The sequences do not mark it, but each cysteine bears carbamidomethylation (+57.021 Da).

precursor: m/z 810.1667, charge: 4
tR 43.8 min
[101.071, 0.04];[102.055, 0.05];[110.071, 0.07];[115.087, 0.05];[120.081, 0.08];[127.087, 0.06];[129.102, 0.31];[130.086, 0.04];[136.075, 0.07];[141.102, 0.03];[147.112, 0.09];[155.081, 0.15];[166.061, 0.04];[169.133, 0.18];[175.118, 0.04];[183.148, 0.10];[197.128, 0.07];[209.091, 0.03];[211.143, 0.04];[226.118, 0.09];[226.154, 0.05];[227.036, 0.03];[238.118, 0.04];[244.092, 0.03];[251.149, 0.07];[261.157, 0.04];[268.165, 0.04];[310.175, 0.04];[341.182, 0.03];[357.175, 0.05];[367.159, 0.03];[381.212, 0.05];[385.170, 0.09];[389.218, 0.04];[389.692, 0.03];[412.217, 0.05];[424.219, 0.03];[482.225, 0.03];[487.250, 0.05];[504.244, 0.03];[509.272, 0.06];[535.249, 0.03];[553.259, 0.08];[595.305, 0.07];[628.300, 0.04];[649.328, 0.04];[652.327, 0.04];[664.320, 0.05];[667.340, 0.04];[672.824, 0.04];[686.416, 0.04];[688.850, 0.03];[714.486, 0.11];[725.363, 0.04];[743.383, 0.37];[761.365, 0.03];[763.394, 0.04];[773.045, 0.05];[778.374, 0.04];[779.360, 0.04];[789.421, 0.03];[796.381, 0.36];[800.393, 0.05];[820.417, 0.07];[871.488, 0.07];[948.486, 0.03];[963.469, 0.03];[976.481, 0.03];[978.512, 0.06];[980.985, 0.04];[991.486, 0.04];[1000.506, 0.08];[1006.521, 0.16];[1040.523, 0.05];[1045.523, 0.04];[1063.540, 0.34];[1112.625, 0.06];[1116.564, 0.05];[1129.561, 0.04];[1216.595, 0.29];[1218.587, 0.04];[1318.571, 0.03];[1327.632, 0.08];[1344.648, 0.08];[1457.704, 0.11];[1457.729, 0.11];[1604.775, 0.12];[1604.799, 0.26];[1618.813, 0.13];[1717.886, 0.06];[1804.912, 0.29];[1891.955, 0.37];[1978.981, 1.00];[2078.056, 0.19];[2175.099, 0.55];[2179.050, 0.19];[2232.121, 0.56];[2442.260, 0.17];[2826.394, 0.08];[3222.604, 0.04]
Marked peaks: 147.112 is y1 | 310.175 is y2 | 381.212 is y3 | 743.383 is y6 | 871.488 is y7 | 1000.506 is y8 | 1129.561 is y9 | 1216.595 is y10 | 1344.648 is y11 | 672.824 is y11(2+) | 1457.729 is y12 | 1604.799 is y13 | 1717.886 is y14 | 1804.912 is y15 | 1891.955 is y16 | 1978.981 is y17 | 2078.056 is y18 | 2175.099 is y19 | 2232.121 is y20 | 1116.564 is y20(2+) | 2442.260 is y22 | 2826.394 is y26 | 341.182 is b3 | 412.217 is b4 | 509.272 is b5 | 667.340 is b7 | 796.381 is b8 | 1006.521 is b10 | 1063.540 is b11 | 129.102 is y1-18 | 130.086 is y1-17 | 1327.632 is y11-17 | 664.320 is y11-17(2+) | 980.985 is y17-18(2+) | 226.118 is b2-18 | 649.328 is b7-18 | 778.374 is b8-18 | 779.360 is b8-17 | 389.692 is b8-18(2+) | 1045.523 is b11-18 | 127.087 is internal PG-28 | 155.081 is internal PG | 169.133 is internal PV-28 | 183.148 is internal PL-28 | 197.128 is internal PV | 211.143 is internal PL | 226.154 is internal KP | 261.157 is internal IF | 268.165 is internal PLG | 385.170 is internal PGTE | 389.218 is internal FLQ | 424.219 is internal PAPGT | 482.225 is internal PGTEP | 553.259 is internal PAPGTE | 595.305 is internal PGTEPL | 101.071 is imm(Q) | 102.055 is imm(E) | 110.071 is imm(H) | 120.081 is imm(F) | 136.075 is imm(Y)
Sequence: DKPAPGTEPLGPVSSSIFLQSEEKPHQAYK (prob. 99%)
PTMs: none
Formula: C145H225N37O47
Calculated mass: 3236.6354 Da
Precursor error: +0.7 ppm
Explained intensity: 79%
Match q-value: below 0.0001
Order not shown by the fragments: D1-P3, G6-T7, P9-L10, P25-Q27

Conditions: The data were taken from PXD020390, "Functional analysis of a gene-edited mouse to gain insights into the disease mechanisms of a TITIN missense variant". Sample species: Mus musculus. Experimental condition: material: heart. Proteins were cut into peptides with trypsin. Spectrometer: Q Exactive.